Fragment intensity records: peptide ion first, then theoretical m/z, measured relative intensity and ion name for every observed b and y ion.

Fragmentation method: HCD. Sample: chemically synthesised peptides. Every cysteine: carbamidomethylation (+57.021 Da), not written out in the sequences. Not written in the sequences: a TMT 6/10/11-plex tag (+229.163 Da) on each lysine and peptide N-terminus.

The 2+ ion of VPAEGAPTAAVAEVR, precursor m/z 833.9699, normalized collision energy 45
peak 175.119 I=100 [y1]
peak 274.187 I=99 [y2]
peak 329.239 I=96 [b1]
peak 403.230 I=8 [y3]
peak 426.291 I=5 [b2]
peak 474.267 I=14 [y4]
peak 497.328 I=7 [b3]
peak 573.336 I=9 [y5]
peak 626.371 I=11 [b4]
peak 644.373 I=12 [y6]
peak 683.393 I=31 [b5]
peak 715.410 I=13 [y7]
peak 754.430 I=58 [b6]
peak 816.457 I=6 [y8]
peak 913.510 I=29 [y9]
peak 952.530 I=3 [b8]
peak 984.547 I=6 [y10]
peak 1023.567 I=4 [b9]
peak 1041.569 I=22 [y11]
peak 1094.604 I=3 [b10]
peak 1170.611 I=5 [y12]
peak 1241.648 I=5 [y13]
peak 1338.701 I=21 [y14]
peak 1492.821 I=2 [b14]

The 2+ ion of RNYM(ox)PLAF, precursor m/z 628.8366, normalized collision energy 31
peak 166.086 I=30 [y1]
peak 237.123 I=22 [y2]
peak 350.207 I=1 [y3]
peak 386.271 I=5 [b1]
peak 405.710 I=38 [b4(2+)]
peak 447.260 I=23 [y4]
peak 454.237 I=27 [b5(2+)]
peak 510.779 I=100 [b6(2+)]
peak 546.297 I=89 [b7(2+)]
peak 663.378 I=11 [b3]
peak 810.413 I=23 [b4]
peak 1020.550 I=7 [b6]
peak 1091.587 I=5 [b7]

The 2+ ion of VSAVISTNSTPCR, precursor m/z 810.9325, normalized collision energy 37
peak 175.119 I=40 [y1]
peak 329.239 I=85 [b1]
peak 335.150 I=3 [y2]
peak 416.271 I=57 [b2]
peak 432.202 I=40 [y3]
peak 487.308 I=87 [b3]
peak 533.250 I=12 [y4]
peak 586.376 I=100 [b4]
peak 620.282 I=11 [y5]
peak 699.460 I=52 [b5]
peak 734.325 I=8 [y6]
peak 786.492 I=20 [b6]
peak 835.373 I=10 [y7]
peak 887.540 I=6 [b7]
peak 922.405 I=31 [y8]
peak 1001.583 I=9 [b8]
peak 1035.489 I=30 [y9]
peak 1088.615 I=8 [b9]
peak 1134.557 I=17 [y10]
peak 1189.663 I=6 [b10]
peak 1205.594 I=16 [y11]
peak 1292.626 I=56 [y12]
peak 1446.746 I=7 [b12]

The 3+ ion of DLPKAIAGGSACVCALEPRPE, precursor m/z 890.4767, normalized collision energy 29
peak 245.113 I=12 [y2]
peak 345.197 I=32 [b1]
peak 456.800 I=11 [b4(2+)]
peak 458.281 I=16 [b2]
peak 492.318 I=34 [b5(2+)]
peak 498.267 I=100 [y4]
peak 548.860 I=47 [b6(2+)]
peak 584.379 I=41 [b7(2+)]
peak 612.889 I=12 [b8(2+)]
peak 627.310 I=10 [y5]
peak 641.400 I=12 [b9(2+)]
peak 684.916 I=15 [b10(2+)]
peak 720.435 I=17 [b11(2+)]
peak 740.394 I=6 [y6]
peak 800.450 I=28 [b12(2+)]
peak 811.431 I=7 [y7]
peak 849.984 I=20 [b13(2+)]
peak 930.000 I=16 [b14(2+)]
peak 965.518 I=18 [b15(2+)]
peak 971.461 I=16 [y8]
peak 983.629 I=3 [b5]
peak 1022.060 I=13 [b16(2+)]
peak 1070.530 I=7 [y9]
peak 1086.582 I=46 [b17(2+)]
peak 1106.574 I=18 [y19(2+)]
peak 1163.116 I=15 [y20(2+)]
peak 1230.561 I=9 [y10]
peak 1301.598 I=4 [y11]
peak 1502.673 I=11 [y14]
peak 1573.710 I=11 [y15]

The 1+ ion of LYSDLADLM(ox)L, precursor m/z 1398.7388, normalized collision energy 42
peak 343.254 I=67 [b1]
peak 506.318 I=30 [b2]
peak 593.350 I=14 [b3]
peak 708.377 I=100 [b4]
peak 821.461 I=13 [b5]
peak 892.498 I=7 [b6]
peak 1007.525 I=25 [b7]

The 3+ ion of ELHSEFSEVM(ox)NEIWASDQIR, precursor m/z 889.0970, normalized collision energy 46
peak 175.119 I=45 [y1]
peak 288.203 I=10 [y2]
peak 305.182 I=58 [b3(2+)]
peak 348.698 I=46 [b4(2+)]
peak 359.213 I=83 [b1]
peak 413.219 I=56 [b5(2+)]
peak 416.262 I=49 [y3]
peak 472.297 I=100 [b2]
peak 486.753 I=16 [b6(2+)]
peak 530.269 I=7 [b7(2+)]
peak 531.289 I=8 [y4]
peak 594.790 I=8 [b8(2+)]
peak 609.356 I=48 [b3]
peak 618.321 I=13 [y5]
peak 689.358 I=24 [y6]
peak 696.388 I=17 [b4]
peak 825.430 I=21 [b5]
peak 875.437 I=21 [y7]
peak 972.499 I=6 [b6]
peak 988.521 I=7 [y8]
peak 1059.531 I=3 [b7]
peak 1188.573 I=4 [b8]

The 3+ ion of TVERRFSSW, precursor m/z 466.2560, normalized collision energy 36
peak 205.097 I=77 [y1]
peak 292.129 I=36 [y2]
peak 331.218 I=68 [b1]
peak 358.219 I=16 [b4(2+)]
peak 419.720 I=58 [y6(2+)]
peak 430.286 I=63 [b2]
peak 436.269 I=15 [b5(2+)]
peak 509.803 I=11 [b6(2+)]
peak 533.775 I=9 [y8(2+)]
peak 553.319 I=18 [b7(2+)]
peak 559.329 I=100 [b3]
peak 596.835 I=41 [b8(2+)]
peak 682.331 I=15 [y5]
peak 715.430 I=10 [b4]

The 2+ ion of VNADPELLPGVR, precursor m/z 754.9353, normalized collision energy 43
peak 175.119 I=42 [y1]
peak 274.187 I=4 [y2]
peak 329.239 I=32 [b1]
peak 331.209 I=2 [y3]
peak 428.262 I=38 [y4]
peak 443.282 I=24 [b2]
peak 514.319 I=12 [b3]
peak 541.346 I=7 [y5]
peak 629.346 I=74 [b4]
peak 654.430 I=20 [y6]
peak 726.398 I=2 [b5]
peak 783.472 I=1 [y7]
peak 855.441 I=23 [b6]
peak 880.525 I=100 [y8]
peak 968.525 I=6 [b7]
peak 1081.609 I=2 [b8]
peak 1180.632 I=2 [y11]

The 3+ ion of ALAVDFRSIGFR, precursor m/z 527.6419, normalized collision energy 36
peak 175.119 I=7 [y1]
peak 301.207 I=5 [b1]
peak 379.209 I=3 [y3]
peak 414.291 I=6 [b2]
peak 441.751 I=100 [y7(2+)]
peak 485.328 I=11 [b3]
peak 492.293 I=2 [y4]
peak 501.800 I=2 [b7(2+)]
peak 579.325 I=9 [y5]
peak 584.397 I=5 [b4]
peak 630.369 I=3 [b10(2+)]
peak 640.859 I=1 [y11(2+)]
peak 699.424 I=41 [b5]
peak 703.903 I=2 [b11(2+)]

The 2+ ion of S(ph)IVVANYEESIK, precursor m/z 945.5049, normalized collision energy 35
peak 376.276 I=100 [y1]
peak 397.169 I=42 [b1]
peak 489.360 I=29 [y2]
peak 510.253 I=3 [b2]
peak 576.392 I=44 [y3]
peak 609.321 I=28 [b3]
peak 705.434 I=25 [y4]
peak 708.389 I=19 [b4]
peak 779.427 I=6 [b5]
peak 834.477 I=20 [y5]
peak 893.469 I=5 [b6]
peak 997.540 I=15 [y6]
peak 1056.533 I=1 [b7]
peak 1111.583 I=20 [y7]
peak 1182.620 I=37 [y8]
peak 1185.575 I=2 [b8]
peak 1281.689 I=26 [y9]
peak 1314.618 I=1 [b9]
peak 1380.757 I=15 [y10]
peak 1493.841 I=6 [y11]

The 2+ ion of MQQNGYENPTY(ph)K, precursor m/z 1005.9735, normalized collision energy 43
peak 361.211 I=100 [b1]
peak 376.276 I=96 [y1]
peak 489.269 I=75 [b2]
peak 617.328 I=39 [b3]
peak 619.305 I=25 [y2]
peak 720.353 I=15 [y3]
peak 731.371 I=45 [b4]
peak 788.392 I=39 [b5]
peak 817.406 I=60 [y4]
peak 951.456 I=30 [b6]
peak 1080.498 I=17 [b7]
peak 1194.541 I=20 [b8]

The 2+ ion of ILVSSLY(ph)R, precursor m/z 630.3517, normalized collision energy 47
peak 175.119 I=100 [y1]
peak 343.254 I=93 [b1]
peak 418.149 I=16 [y2]
peak 456.338 I=82 [b2]
peak 531.233 I=4 [y3]
peak 555.407 I=37 [b3]
peak 618.265 I=13 [y4]
peak 642.439 I=32 [b4]
peak 705.297 I=20 [y5]
peak 729.471 I=20 [b5]
peak 804.365 I=13 [y6]
peak 842.555 I=2 [b6]
peak 917.449 I=16 [y7]
peak 1085.584 I=5 [b7]

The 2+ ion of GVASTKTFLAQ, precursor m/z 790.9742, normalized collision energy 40
peak 147.076 I=21 [y1]
peak 218.114 I=15 [y2]
peak 287.192 I=64 [b1]
peak 331.198 I=1 [y3]
peak 386.260 I=63 [b2]
peak 457.297 I=46 [b3]
peak 478.266 I=1 [y4]
peak 501.821 I=37 [b6(2+)]
peak 544.329 I=31 [b4]
peak 552.345 I=75 [b7(2+)]
peak 625.879 I=100 [b8(2+)]
peak 645.377 I=26 [b5]
peak 682.421 I=52 [b9(2+)]
peak 717.940 I=18 [b10(2+)]
peak 936.572 I=8 [y6]
peak 1002.635 I=3 [b6]
peak 1037.619 I=3 [y7]
peak 1103.682 I=3 [b7]
peak 1124.651 I=5 [y8]
peak 1195.688 I=5 [y9]
peak 1250.751 I=5 [b8]

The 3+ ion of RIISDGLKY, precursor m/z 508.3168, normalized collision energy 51
peak 182.081 I=12 [y1]
peak 193.639 I=98 [b1(2+)]
peak 250.181 I=14 [b2(2+)]
peak 306.723 I=5 [b3(2+)]
peak 350.239 I=8 [b4(2+)]
peak 386.271 I=93 [b1]
peak 407.753 I=74 [b5(2+)]
peak 436.264 I=20 [b6(2+)]
peak 499.355 I=25 [b2]
peak 539.339 I=62 [y2]
peak 612.439 I=12 [b3]
peak 652.423 I=7 [y3]
peak 699.471 I=18 [b4]
peak 709.445 I=19 [y4]
peak 814.498 I=100 [b5]
peak 871.520 I=36 [b6]
peak 984.604 I=10 [b7]